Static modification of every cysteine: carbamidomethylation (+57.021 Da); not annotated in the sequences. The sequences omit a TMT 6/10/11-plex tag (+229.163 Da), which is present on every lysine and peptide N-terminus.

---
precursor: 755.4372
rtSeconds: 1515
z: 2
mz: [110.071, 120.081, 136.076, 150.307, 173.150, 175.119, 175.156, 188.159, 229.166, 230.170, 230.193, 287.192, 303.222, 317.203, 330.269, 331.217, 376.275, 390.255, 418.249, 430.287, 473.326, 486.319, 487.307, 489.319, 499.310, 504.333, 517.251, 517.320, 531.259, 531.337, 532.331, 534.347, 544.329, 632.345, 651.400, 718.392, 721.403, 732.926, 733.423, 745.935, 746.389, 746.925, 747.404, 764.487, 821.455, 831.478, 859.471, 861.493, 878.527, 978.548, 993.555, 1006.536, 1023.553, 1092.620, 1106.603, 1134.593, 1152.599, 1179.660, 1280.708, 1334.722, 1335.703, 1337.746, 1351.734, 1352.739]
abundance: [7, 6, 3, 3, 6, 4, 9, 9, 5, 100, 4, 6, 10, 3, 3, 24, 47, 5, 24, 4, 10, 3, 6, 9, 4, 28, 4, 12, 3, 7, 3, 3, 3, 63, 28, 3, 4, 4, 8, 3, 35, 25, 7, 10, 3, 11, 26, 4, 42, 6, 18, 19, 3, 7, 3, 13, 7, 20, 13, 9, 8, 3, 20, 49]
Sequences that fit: {"TSVDNLFQK": 0.99}
Modified residues: only the fixed ones; Monoisotopic mass: 1508.8604 Da; Error: -0.4 ppm; Share of listed intensity explained: 71%; Bonds covered: 8 of 8; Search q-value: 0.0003; Observed mass: 1508.860 Da; Residues whose order the peaks leave open: none
Explained peaks:
- y1, 376.275
- y2, 504.333
- y3, 651.400
- y4, 764.487
- y5, 878.527
- y6, 993.555
- y7, 1092.620
- y8, 1179.660
- b1, 331.217
- b2, 418.249
- b3, 517.320
- b4, 632.345
- b5, 746.389
- b6, 859.471
- b7, 1006.536
- b8, 1134.593
- y2-NH3, 487.307
- y5-NH3, 861.493
- b3-H2O, 499.310
- a1, 303.222
- a2, 390.255
- a3, 489.319
- a5, 718.392
- a6, 831.478
- a7, 978.548
- a8, 1106.603
- precursor-NH3++, 746.925
- immonium F, 120.081
- cleaved tag, 230.170

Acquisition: The sample originates from Gallus gallus. The study examines how reticuloendotheliosis virus infection changes the proteome of the chicken bursa of Fabricius over time. Uninfected control chickens were compared with chickens 7, 14, 21 and 28 days after intraperitoneal infection, three chickens per group, using TMT labelling with all groups pooled in each multiplexed set. The sample: strain: specific-pathogen-free chicken; material: bursa of Fabricius; fraction: 8. Protease: trypsin. Mass spectrometer: Q Exactive Plus. Fragmentation method: HCD.